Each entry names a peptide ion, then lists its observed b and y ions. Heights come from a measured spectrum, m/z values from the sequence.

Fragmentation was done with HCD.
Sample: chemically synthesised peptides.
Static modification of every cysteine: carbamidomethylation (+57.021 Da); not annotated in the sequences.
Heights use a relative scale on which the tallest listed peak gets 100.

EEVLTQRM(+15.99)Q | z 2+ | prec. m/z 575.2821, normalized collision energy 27
147.0764 / 9.1 y_1
259.0925 / 49.5 b_2
289.6394 / 0.4 y_4^2+
294.1118 / 4.7 y_2
358.1609 / 31.9 b_3
396.7053 / 11.6 y_6^2+
428.7298 / 1.3 b_7^2+
446.2395 / 9.2 y_7^2+
450.2129 / 18.8 y_3
471.2449 / 5.0 b_4
502.2475 / 2.0 b_8^2+
510.7608 / 1.3 y_8^2+
572.2926 / 2.3 b_5
578.2715 / 37.5 y_4
679.3192 / 100.0 y_5
700.3512 / 0.4 b_6
792.4033 / 53.4 y_6
856.4523 / 3.0 b_7
891.4717 / 22.4 y_7
1003.4877 / 3.5 b_8
1020.5143 / 0.6 y_8

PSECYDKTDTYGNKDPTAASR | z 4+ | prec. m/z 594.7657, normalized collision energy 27
185.0921 / 10.9 b_2
262.1510 / 2.4 y_2
301.6665 / 52.1 y_6^2+
314.1347 / 5.4 b_3
333.1881 / 8.1 y_3
359.1799 / 9.0 y_7^2+
404.2252 / 18.3 y_4
423.2274 / 3.1 y_8^2+
474.1653 / 4.5 b_4
480.2489 / 3.7 y_9^2+
491.2028 / 5.0 b_8^2+
499.5707 / 1.5 y_14^3+
505.2729 / 14.1 y_5
508.7596 / 10.4 y_10^2+
542.2690 / 4.1 y_15^3+
548.7162 / 13.1 b_9^2+
592.2457 / 100.0 b_15^3+
599.2401 / 3.9 b_10^2+
602.3256 / 98.3 y_6
624.5966 / 5.5 b_16^3+
634.9658 / 2.9 y_17^3+
637.2286 / 2.5 b_5
640.8151 / 20.7 y_12^2+
658.2792 / 2.8 b_17^3+
680.7717 / 3.2 b_11^2+
681.9582 / 1.9 b_18^3+
688.3093 / 13.2 y_18^3+
698.3286 / 15.8 y_13^2+
717.3526 / 22.6 y_7
731.3235 / 26.2 y_19^3+
748.8524 / 14.9 y_14^2+
752.2556 / 11.7 b_6
760.3342 / 51.8 y_20^3+
766.3039 / 5.8 b_13^2+
812.8999 / 2.2 y_15^2+
830.3514 / 8.7 b_14^2+
870.4134 / 2.0 y_16^2+
880.3505 / 5.8 b_7
887.8649 / 21.1 b_15^2+
951.9451 / 2.7 y_17^2+

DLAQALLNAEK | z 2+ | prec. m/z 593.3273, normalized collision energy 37
147.1128 / 13.8 y_1
229.1183 / 100.0 b_2
276.1554 / 14.0 y_2
300.1554 / 15.4 b_3
347.1925 / 26.6 y_3
428.2140 / 9.5 b_4
461.2354 / 51.3 y_4
499.2511 / 7.0 b_5
574.3195 / 43.8 y_5
612.3351 / 4.2 b_6
687.4036 / 43.9 y_6
758.4407 / 78.1 y_7
886.4993 / 20.3 y_8
957.5364 / 33.0 y_9

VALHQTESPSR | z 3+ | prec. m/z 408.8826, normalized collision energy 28
171.1128 / 18.6 b_2
175.1190 / 7.8 y_1
180.1055 / 11.5 y_3^2+
223.6215 / 4.3 y_4^2+
262.1510 / 5.4 y_2
275.1608 / 1.6 b_5^2+
325.6847 / 1.9 b_6^2+
359.2037 / 42.1 y_3
390.2060 / 2.3 b_7^2+
402.6960 / 1.6 y_7^2+
421.2558 / 3.5 b_4
433.7220 / 1.3 b_8^2+
446.2358 / 53.8 y_4
471.2254 / 75.0 y_8^2+
527.7675 / 43.4 y_9^2+
549.3143 / 2.7 b_5
563.2860 / 100.0 y_10^2+
575.2784 / 14.9 y_5
650.3621 / 6.3 b_6
676.3260 / 24.2 y_6
779.4046 / 4.2 b_7
804.3846 / 42.0 y_7
941.4435 / 4.1 y_8

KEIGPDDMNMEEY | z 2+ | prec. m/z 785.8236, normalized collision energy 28
182.0812 / 100.0 y_1
258.1448 / 13.2 b_2
311.1237 / 26.2 y_2
371.2289 / 47.5 b_3
428.2504 / 18.5 b_4
440.1664 / 9.2 y_3
500.7238 / 20.1 b_9^2+
566.2441 / 26.3 b_10^2+
630.7654 / 21.3 b_11^2+
640.3301 / 19.9 b_6
695.2867 / 12.3 b_12^2+
755.3570 / 22.2 b_7
886.3975 / 26.7 b_8
1000.4404 / 75.7 b_9
1131.4810 / 49.0 b_10
1200.4183 / 5.4 y_10
1260.5236 / 69.9 b_11
1389.5660 / 20.2 b_12

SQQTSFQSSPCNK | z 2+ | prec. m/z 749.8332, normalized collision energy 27
147.1128 / 5.5 y_1
216.0979 / 66.8 b_2
261.1557 / 10.2 y_2
344.1565 / 29.2 b_3
410.6845 / 0.5 y_7^2+
421.1864 / 6.5 y_3
445.2041 / 20.7 b_4
484.2187 / 0.9 y_8^2+
518.2391 / 100.0 y_4
532.2361 / 6.8 b_5
578.2586 / 1.1 y_10^2+
605.2712 / 33.9 y_5
642.2879 / 17.0 y_11^2+
679.3046 / 7.2 b_6
692.3032 / 56.6 y_6
706.3171 / 2.6 y_12^2+
807.3632 / 6.0 b_7
820.3618 / 33.3 y_7
894.3952 / 3.6 b_8
967.4302 / 36.3 y_8
981.4272 / 4.9 b_9
1054.4623 / 50.9 y_9
1155.5099 / 54.1 y_10
1238.5106 / 0.4 b_11
1283.5685 / 33.7 y_11
1352.5536 / 0.9 b_12

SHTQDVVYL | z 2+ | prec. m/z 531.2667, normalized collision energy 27
132.1019 / 19.2 y_1
225.0982 / 4.2 b_2
285.1194 / 1.1 b_5^2+
295.1652 / 70.9 y_2
326.1459 / 3.4 b_3
334.6536 / 5.8 b_6^2+
384.1878 / 2.7 b_7^2+
394.2336 / 1.3 y_3
454.2045 / 3.0 b_4
569.2314 / 16.3 b_5
668.2998 / 64.9 b_6
767.3682 / 100.0 b_7
930.4316 / 16.9 b_8

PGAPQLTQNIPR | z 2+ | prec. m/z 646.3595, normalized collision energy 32
155.0815 / 57.6 b_2
175.1190 / 28.7 y_1
226.1186 / 91.4 b_3
272.1717 / 34.9 y_2
323.1714 / 7.8 b_4
385.2558 / 4.9 y_3
451.2299 / 9.5 b_5
485.2774 / 3.2 y_8^2+
499.2987 / 8.4 y_4
533.8038 / 100.0 y_9^2+
564.3140 / 7.1 b_6
569.3224 / 9.6 y_10^2+
627.3573 / 11.6 y_5
728.4050 / 38.5 y_6
793.4203 / 3.0 b_8
841.4890 / 35.3 y_7
907.4632 / 3.5 b_9
969.5476 / 12.0 y_8
1020.5472 / 5.3 b_10
1066.6003 / 45.0 y_9
1137.6375 / 4.6 y_10
1194.6589 / 9.3 y_11

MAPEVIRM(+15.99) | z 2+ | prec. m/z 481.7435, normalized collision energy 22
166.0532 / 4.1 y_1
203.0849 / 5.8 b_2
300.1376 / 0.2 b_3
322.1544 / 0.6 y_2
380.7047 / 100.0 y_6^2+
416.2233 / 2.8 y_7^2+
429.1802 / 0.3 b_4
435.2384 / 1.7 y_3
528.2487 / 0.4 b_5
534.3068 / 2.6 y_4
641.3327 / 0.3 b_6
663.3494 / 1.7 y_5
760.4022 / 14.6 y_6
831.4393 / 1.4 y_7

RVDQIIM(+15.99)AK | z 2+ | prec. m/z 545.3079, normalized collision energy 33
147.1128 / 63.2 y_1
218.1499 / 49.0 y_2
306.6768 / 9.8 b_5^2+
363.2189 / 28.5 b_6^2+
365.1853 / 25.4 y_3
371.2037 / 46.6 b_3
436.7366 / 9.0 b_7^2+
478.2694 / 6.9 y_4
499.2623 / 39.2 b_4
612.3464 / 100.0 b_5
719.4120 / 5.4 y_6
725.4304 / 96.9 b_6
872.4658 / 27.4 b_7
943.5030 / 18.1 b_8

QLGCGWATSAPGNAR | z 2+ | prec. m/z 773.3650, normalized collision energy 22
175.1190 / 5.3 y_1
242.1499 / 14.3 b_2
246.1561 / 5.3 y_2
299.1714 / 6.3 b_3
417.2205 / 3.0 y_4
459.2020 / 6.0 b_4
514.2732 / 100.0 y_5
516.2235 / 4.7 b_5
585.3104 / 22.2 y_6
652.7936 / 12.0 y_13^2+
672.3423 / 30.4 y_7
702.3028 / 15.0 b_6
709.3357 / 5.4 y_14^2+
844.4272 / 61.4 y_9
874.3876 / 7.3 b_8
961.4196 / 6.9 b_9
1030.5065 / 10.6 y_10
1032.4568 / 20.9 b_10
1087.5280 / 21.6 y_11
1247.5586 / 4.1 y_12
1304.5801 / 22.1 y_13

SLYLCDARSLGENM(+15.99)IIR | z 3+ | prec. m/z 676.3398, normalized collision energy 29
175.1190 / 5.0 y_1
201.1234 / 31.5 b_2
288.2030 / 1.4 y_2
331.6863 / 0.7 y_5^2+
364.1867 / 21.2 b_3
401.2871 / 2.0 y_3
477.2708 / 2.4 b_4
533.7529 / 0.7 b_9^2+
548.3225 / 0.8 y_4
602.8270 / 2.4 y_10^2+
638.3455 / 25.1 y_11^2+
662.3654 / 4.2 y_5
695.8590 / 15.0 y_12^2+
775.8743 / 92.7 y_13^2+
791.4080 / 2.0 y_6
832.4164 / 76.5 y_14^2+
848.4294 / 9.9 y_7
913.9480 / 100.0 y_15^2+
961.5135 / 0.9 y_8
970.4901 / 1.0 y_16^2+
979.4666 / 1.3 b_8
1048.5455 / 2.3 y_9
1066.4987 / 1.8 b_9

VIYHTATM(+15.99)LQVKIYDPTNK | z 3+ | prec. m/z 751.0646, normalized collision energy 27
147.1128 / 15.6 y_1
213.1598 / 12.8 b_2
261.1557 / 11.0 y_2
459.2562 / 100.0 y_4
467.2286 / 7.0 b_8^2+
513.2820 / 8.5 b_4
614.3297 / 8.1 b_5
737.3464 / 15.0 y_6
757.9236 / 11.1 b_13^2+
819.4320 / 7.2 y_14^2+
850.4305 / 15.6 y_7
869.9558 / 20.8 y_15^2+
896.9688 / 46.9 b_15^2+
938.4853 / 26.6 y_16^2+
945.4951 / 10.2 b_16^2+
978.5255 / 16.3 y_8
1020.0170 / 21.5 y_17^2+
1046.5339 / 6.3 b_9
1077.5939 / 7.3 y_9
1273.6609 / 9.9 b_11
1318.7366 / 7.0 y_11

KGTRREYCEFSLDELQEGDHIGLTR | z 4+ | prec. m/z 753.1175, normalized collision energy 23
175.1190 / 41.9 y_1
276.1666 / 16.4 y_2
348.7112 / 53.4 y_6^2+
434.7354 / 40.2 y_8^2+
446.2722 / 89.0 y_4
499.2567 / 21.8 y_9^2+
559.3562 / 31.7 y_5
563.2860 / 19.2 y_10^2+
590.7800 / 23.6 b_9^2+
619.8280 / 20.2 y_11^2+
628.9685 / 34.1 b_15^3+
684.3493 / 46.5 y_12^2+
696.4152 / 23.0 y_6
741.8628 / 48.7 y_13^2+
817.7047 / 66.6 b_20^3+
821.8857 / 89.6 b_13^2+
855.3994 / 36.2 b_21^3+
868.4636 / 61.0 y_8
886.4070 / 100.0 b_14^2+
942.9491 / 67.6 b_15^2+
997.5061 / 49.5 y_9
1006.9784 / 46.5 b_16^2+
1157.5238 / 37.4 b_19^2+